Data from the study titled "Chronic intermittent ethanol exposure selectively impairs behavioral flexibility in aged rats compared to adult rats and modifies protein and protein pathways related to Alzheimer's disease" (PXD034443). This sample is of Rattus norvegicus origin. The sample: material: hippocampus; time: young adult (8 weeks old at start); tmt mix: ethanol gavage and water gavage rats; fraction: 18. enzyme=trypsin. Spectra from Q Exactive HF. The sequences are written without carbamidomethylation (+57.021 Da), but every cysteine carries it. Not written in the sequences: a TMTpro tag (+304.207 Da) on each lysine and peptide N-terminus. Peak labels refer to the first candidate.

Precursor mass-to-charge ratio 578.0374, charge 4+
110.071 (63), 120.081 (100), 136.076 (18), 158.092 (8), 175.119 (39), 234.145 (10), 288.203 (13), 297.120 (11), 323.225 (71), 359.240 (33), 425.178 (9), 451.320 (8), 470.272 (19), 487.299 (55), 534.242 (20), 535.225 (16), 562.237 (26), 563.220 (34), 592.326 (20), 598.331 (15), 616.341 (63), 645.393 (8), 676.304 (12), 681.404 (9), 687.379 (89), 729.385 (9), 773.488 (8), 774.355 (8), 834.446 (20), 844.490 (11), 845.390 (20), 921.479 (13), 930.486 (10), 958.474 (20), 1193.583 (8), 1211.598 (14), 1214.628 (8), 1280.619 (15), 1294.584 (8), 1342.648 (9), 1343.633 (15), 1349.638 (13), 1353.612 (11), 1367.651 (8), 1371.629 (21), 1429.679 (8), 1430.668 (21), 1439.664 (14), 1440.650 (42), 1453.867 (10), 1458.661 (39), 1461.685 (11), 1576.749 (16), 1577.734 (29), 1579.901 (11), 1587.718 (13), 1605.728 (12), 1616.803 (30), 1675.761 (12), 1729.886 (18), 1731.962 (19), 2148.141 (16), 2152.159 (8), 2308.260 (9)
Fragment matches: y1 = 175.119; y2 = 288.203; y3 = 359.240; y4 = 487.299; y5 = 616.341; y6 = 687.379; y7 = 834.446; y8 = 921.479; y1-NH3 = 158.092; y4-NH3 = 470.272; y5-H2O = 598.331; y12-H2O = 1294.584; b4-H2O = 729.385; b9-NH3 = 1211.598; b10-NH3 = 1371.629; b11-NH3 = 1458.661; b12-NH3 = 1605.728; H immonium = 110.071; F immonium = 120.081
Candidates, best first:
- QGQEHIGSSCSFAEQALR (0.90)
Modified residues: only the fixed ones
Molecular formula: C90[13C]7H154N28[15N]2O33S
Monoisotopic mass: 2308.1191 Da
Error: +0.6 ppm
Intensity explained: 47%
Cleavages seen: 8 of 17
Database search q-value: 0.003
Source protein: Tripartite motif-containing protein 3 (Trim3, O70277)
Protein positions: 243-260
Protein's organism: Rattus norvegicus
Residues whose order the peaks leave open: Q1-C10